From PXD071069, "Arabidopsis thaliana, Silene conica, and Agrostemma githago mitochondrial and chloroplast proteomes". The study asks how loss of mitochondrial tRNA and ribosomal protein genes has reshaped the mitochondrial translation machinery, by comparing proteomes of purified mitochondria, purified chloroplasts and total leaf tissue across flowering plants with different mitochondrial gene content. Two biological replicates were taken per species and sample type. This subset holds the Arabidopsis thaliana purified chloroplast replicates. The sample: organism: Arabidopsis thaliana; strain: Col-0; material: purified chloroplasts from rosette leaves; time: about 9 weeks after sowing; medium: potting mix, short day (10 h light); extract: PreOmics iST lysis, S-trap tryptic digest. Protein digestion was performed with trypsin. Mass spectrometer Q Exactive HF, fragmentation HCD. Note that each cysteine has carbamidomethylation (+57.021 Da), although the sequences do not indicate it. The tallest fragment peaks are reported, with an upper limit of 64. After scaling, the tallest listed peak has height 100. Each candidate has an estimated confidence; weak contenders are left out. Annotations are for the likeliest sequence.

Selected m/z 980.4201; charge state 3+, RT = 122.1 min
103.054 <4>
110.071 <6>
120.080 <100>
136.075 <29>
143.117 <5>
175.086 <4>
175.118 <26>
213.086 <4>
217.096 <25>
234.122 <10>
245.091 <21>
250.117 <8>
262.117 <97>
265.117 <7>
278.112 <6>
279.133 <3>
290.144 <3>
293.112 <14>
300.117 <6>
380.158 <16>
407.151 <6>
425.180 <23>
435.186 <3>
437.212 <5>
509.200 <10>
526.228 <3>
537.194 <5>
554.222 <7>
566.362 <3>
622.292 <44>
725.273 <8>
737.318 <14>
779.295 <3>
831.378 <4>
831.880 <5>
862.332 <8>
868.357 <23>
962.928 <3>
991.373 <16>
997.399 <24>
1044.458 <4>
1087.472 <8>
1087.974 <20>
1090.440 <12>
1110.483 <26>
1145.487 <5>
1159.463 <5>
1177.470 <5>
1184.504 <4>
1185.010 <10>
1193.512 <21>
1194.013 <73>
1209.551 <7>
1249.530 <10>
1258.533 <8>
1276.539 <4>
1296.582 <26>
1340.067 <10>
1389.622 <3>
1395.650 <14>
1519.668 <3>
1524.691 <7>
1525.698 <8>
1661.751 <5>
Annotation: 175.118 y1, 290.144 y2, 437.212 y3, 622.292 y5, 737.318 y6, 868.357 y7, 997.399 y8, 1110.483 y9, 1209.551 y10, 1296.582 y11, 1395.650 y12, 1524.691 y13, 1661.751 y14, 831.378 y14²⁺, 1087.472 y18²⁺, 1193.512 y20²⁺, 262.117 b2, 425.180 b3, 554.222 b4, 1184.504 y20-H2O²⁺, 1249.530 y21-NH3²⁺, 245.091 b2-NH3, 537.194 b4-NH3, 234.122 a2, 526.228 a4, 213.086 int(PD), 250.117 int(NY-CO), 265.117 int(YE-CO), 278.112 int(NY), 293.112 int(YE), 300.117 int(PDS), 407.151 int(NYE), 725.273 int(PDSYFD), 110.071 immonium H, 120.080 immonium F, 136.075 immonium Y, 831.880 y14²⁺ M+1, 1087.974 y18²⁺ M+1, 1185.010 y20-H2O²⁺ M+1, 1525.698 y13 M+1
Likeliest peptide: FNYEPDSYFDHEVSVLEMDGQFDR
Probability correct: 0.99
Next best: none
PTMs: none | Precursor mass error: -0.2 ppm | Share of listed intensity explained: 74% | Cleavages seen: 17 of 23 | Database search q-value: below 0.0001 | Stretches of unproven order: F1-N2, P5-D6, S7-D10, G20-Q21